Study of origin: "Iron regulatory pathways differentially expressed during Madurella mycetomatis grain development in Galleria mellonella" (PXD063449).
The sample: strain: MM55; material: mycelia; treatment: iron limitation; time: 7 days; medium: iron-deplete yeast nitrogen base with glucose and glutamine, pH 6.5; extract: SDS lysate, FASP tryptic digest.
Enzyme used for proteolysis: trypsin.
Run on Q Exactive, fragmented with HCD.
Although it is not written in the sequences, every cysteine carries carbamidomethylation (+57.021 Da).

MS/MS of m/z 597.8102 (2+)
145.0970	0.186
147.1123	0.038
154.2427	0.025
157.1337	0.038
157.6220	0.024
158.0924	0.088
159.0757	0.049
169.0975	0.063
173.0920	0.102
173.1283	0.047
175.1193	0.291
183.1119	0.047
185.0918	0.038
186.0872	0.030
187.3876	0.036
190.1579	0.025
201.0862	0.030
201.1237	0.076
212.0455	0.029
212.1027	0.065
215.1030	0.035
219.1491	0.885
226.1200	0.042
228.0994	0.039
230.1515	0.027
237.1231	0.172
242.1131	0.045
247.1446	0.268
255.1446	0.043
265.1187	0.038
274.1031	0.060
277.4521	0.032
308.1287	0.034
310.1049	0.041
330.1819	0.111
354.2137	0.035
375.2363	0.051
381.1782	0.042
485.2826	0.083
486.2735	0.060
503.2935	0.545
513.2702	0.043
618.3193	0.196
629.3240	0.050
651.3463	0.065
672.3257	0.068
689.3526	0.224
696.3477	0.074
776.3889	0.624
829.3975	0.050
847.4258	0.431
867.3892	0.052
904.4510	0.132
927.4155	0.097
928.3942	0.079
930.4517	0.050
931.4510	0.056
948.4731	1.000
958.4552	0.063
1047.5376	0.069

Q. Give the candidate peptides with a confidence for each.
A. FVTASADQTVR (firm, 99%)

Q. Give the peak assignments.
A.
145.0970  internal-TA-CO
158.0924  y1-NH3
159.0757  internal-AS
173.0920  internal-TA
173.1283  internal-VT-CO
175.1193  y1
183.1119  internal-VT-H2O
201.1237  internal-VT
219.1491  a2
247.1446  b2
274.1031  internal-SAD
330.1819  b3-H2O
375.2363  y3
485.2826  y4-H2O
486.2735  y4-NH3
503.2935  y4
618.3193  y5
672.3257  y6-NH3
689.3526  y6
776.3889  y7
847.4258  y8
930.4517  y9-H2O
931.4510  y9-NH3
948.4731  y9
1047.5376  y10

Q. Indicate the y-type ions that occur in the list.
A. y1, y3, y4, y5, y6, y7, y8, y9 and y10.

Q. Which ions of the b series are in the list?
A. b2.

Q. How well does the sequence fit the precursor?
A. Calculated m/z: 597.8093; error: +1.5 ppm.